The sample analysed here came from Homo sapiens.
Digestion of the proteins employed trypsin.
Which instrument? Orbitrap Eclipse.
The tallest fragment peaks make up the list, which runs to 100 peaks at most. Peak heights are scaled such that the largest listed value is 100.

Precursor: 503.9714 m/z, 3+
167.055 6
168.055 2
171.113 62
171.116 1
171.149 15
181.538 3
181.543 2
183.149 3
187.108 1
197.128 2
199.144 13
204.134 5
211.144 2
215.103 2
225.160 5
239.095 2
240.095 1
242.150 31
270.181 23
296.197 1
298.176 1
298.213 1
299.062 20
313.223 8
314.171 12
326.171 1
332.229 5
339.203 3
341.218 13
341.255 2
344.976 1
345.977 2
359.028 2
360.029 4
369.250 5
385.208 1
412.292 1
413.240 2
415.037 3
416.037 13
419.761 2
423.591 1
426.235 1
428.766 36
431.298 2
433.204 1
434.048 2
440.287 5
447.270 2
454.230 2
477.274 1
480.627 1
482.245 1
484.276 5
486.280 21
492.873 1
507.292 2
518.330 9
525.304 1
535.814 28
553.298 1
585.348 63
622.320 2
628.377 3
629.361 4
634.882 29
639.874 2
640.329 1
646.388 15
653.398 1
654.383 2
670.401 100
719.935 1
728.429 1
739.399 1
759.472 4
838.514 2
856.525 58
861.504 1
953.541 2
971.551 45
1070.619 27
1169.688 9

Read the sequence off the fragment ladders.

The precursor has m/z 503.9714 and charge 3+, which gives a neutral mass of 1508.892 Da.

y ladder from the C-terminus, baseline water + proton = 19.018:
y2 204.134: +185.116 = possibly G + K (order not shown)
y3 332.229: +128.095 = K
y4 431.298: +99.069 = V
y5 518.330: +87.032 = S
y6 646.388: +128.058 = Q
y7 759.472: +113.084 = L/I
y8 856.525: +97.053 = P
y9 971.551: +115.026 = D
y10 1070.619: +99.068 = V
y11 1169.688: +99.069 = V
From the final y ion to the whole peptide (MH+): 340.21 = residues left unassigned

Series: b; read from: N-terminus; start: a proton (1.007):
b2 171.113: +170.106 = possibly A + V, or G + L/I (order not shown)
b3 242.150: +71.037 = A
b4 341.218: +99.068 = V
b5 440.287: +99.069 = V
b7 654.383: +214.096 = possibly D + V (order not shown)

That gives [170.106]AVVVDPLQSVK[185.116]; these steps do not settle the rest. Read L as L or I.

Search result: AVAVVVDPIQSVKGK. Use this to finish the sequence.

AV accounts for the 170.106 gap (calc. 170.106).
GK accounts for the 185.116 gap (calc. 185.116).
Total: 1508.893 Da calculated, 1508.892 Da from the precursor.

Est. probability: 0.99
Identified fragments:
y13++ 670.401
y11++ 585.348
b2 171.113
y8 856.525
y9 971.551
y8++ 428.766
b3 242.150
y12++ 634.882
y10++ 535.814
y10 1070.619
internal VAV 270.181
y9++ 486.280
internal VV-CO 171.149
y6 646.388
b4 341.218
internal VV 199.144
internal VVD 314.171
y11 1169.688
y5 518.330
a4 313.223
y2 204.134
y3 332.229
b5 440.287
internal VAVV 369.250
y7 759.472
y6-NH3 629.361
internal PIQ 339.203
internal PI-CO 183.149
y6-H2O 628.377
y4 431.298
internal VD 215.103
y13+++ 447.270
internal VVVD 413.240
y9-H2O 953.541
internal PI 211.144
y8-H2O++ 419.761
internal DPIQ 454.230
b7 654.383
y8-H2O 838.514
a5 412.292
internal PIQSV 525.304
internal PIQSVK 653.398
y9-H2O++ 477.274
internal PIQS 426.235
internal VVV 298.213
y14++ 719.935
internal DPI 326.171
y2-NH3 187.108
y12+++ 423.591